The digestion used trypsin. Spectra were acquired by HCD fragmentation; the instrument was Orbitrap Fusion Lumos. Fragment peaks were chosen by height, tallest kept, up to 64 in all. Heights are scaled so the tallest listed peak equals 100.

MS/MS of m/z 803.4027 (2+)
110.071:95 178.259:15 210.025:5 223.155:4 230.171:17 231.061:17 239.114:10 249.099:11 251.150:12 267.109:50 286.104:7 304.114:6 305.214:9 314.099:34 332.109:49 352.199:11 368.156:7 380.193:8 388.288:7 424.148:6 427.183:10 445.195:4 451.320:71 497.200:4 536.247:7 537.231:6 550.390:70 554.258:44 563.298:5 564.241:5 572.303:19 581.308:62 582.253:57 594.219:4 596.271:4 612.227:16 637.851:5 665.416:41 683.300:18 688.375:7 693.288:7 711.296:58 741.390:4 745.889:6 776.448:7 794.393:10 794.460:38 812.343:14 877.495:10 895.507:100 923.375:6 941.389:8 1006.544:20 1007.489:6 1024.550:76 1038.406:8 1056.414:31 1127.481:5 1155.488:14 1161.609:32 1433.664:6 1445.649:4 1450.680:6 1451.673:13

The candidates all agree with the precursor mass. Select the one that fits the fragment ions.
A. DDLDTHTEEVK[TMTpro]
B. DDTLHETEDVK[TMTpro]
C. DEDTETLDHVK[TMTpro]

DDTLHETEDVK[TMTpro] (B). Matches (b and y ions) = 7 for A, 20 for B and 5 for C.

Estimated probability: 99%
Interpreted peaks: 110.071 (imm. H) | 223.155 (int. LH-28) | 231.061 (b2) | 239.114 (int. HE-28) | 249.099 (int. HE-18) | 251.150 (int. LH) | 267.109 (int. HE) | 304.114 (a3) | 305.214 (intact tag) | 314.099 (b3-18) | 332.109 (b3) | 352.199 (int. TLH) | 368.156 (int. HET) | 380.193 (int. LHE) | 427.183 (b4-18) | 445.195 (b4) | 451.320 (y1) | 497.200 (int. HETE) | 550.390 (y2) | 554.258 (a5) | 564.241 (b5-18) | 572.303 (y7-18^2) | 581.308 (y7^2) | 582.253 (b5) | 637.851 (y8^2) | 665.416 (y3) | 683.300 (a6) | 688.375 (y9^2) | 693.288 (b6-18) | 711.296 (b6) | 745.889 (y10^2) | 776.448 (y4-18) | 794.393 (precursor-18^2) | 794.460 (y4) | 812.343 (b7) | 877.495 (y5-18) | 895.507 (y5) | 923.375 (b8-18) | 941.389 (b8) | 1006.544 (y6-18) | 1024.550 (y6) | 1038.406 (b9-18) | 1056.414 (b9) | 1127.481 (a10) | 1155.488 (b10) | 1161.609 (y7)